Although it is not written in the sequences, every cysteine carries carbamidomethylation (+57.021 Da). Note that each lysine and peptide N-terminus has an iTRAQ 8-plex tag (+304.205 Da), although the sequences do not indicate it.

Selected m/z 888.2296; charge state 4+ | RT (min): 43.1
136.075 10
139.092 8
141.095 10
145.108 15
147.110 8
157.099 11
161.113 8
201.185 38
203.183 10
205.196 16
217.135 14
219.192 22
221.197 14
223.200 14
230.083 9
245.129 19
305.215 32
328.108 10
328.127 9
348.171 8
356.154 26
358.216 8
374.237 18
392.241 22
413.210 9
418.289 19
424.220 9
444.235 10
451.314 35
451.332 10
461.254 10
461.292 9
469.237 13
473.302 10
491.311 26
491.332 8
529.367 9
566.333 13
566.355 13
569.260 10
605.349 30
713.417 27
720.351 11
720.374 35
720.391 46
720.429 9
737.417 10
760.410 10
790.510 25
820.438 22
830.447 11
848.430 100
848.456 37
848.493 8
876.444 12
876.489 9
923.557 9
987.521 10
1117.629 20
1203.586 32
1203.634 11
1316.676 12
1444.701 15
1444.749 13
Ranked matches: {"SVNDQPSGNLPFLKPDDIQYFDK": "very high"}
Mods: only the fixed ones
Chemical formula: C140[13C]21H249N38[15N]3O48
Monoisotopic mass: 3548.8919 Da
Error: -0.7 ppm
Matched intensity: 48%
Cleavages seen: 13 of 22
Species: Felis catus
Measured neutral mass: 3548.889 Da
Order not fixed by the main ion series: P6-N9, P11-K14, P15-D17, I18-Q19
Annotation: 848.430 (b5), 720.391 (b4), 451.314 (y1), 305.215 (whole tag), 1203.586 (b9), 605.349 (b3), 713.417 (y3), 356.154 (int. PSGN), 491.311 (b2), 790.510 (int. PFLK), 392.241 (b1), 1117.629 (y6), 1444.749 (y9), 566.355 (y2), 1316.676 (b10), 830.447 (b5-H2O), 136.075 (immonium Y), 473.302 (b2-H2O), 569.260 (int. PDDIQ), 987.521 (y5-NH3), 760.410 (int. KPDD), 876.489 (y4)

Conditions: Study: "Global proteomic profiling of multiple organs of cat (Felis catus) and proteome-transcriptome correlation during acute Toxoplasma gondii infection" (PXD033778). organism=Felis catus. Experimental condition: time: 7 days post-infection. The proteins underwent trypsin digestion. The instrument in this experiment was TripleTOF 5600.